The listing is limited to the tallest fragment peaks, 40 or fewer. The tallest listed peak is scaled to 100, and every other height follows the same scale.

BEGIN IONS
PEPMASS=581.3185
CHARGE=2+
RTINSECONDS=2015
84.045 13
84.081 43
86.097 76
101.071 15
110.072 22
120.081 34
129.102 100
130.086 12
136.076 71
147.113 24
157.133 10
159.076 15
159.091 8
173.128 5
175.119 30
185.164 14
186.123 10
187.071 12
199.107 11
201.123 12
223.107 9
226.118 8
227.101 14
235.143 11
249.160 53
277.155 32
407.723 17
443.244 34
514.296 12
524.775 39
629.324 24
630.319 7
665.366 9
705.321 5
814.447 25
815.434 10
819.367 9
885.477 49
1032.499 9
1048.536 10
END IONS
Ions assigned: y1+ +R (175.119) | y4+ +ELP (514.296) | y5+ +D (629.324) | y7+ +GK (814.447) | y7++ (407.723) | y8+ +A (885.477) | y8++ (443.244) | y9+ +Y (1048.536) | y9++ (524.775) | b2+ +IY (277.155) | b6-H2O+ (630.319) | a2+ (249.160) | internal GK (186.123) | imm(E-H2O) (84.045) | imm(K-NH3) (84.081) | imm(L/I) (86.097) | imm(Y) (136.076)
Ranked matches:
- IYAGKDELPR | 99%
Precursor mass error: +3.0 ppm
Matched intensity: 59%
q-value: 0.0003
Order taken from the database: G4-K5, E7-P9

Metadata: Peptides were generated by digestion with trypsin.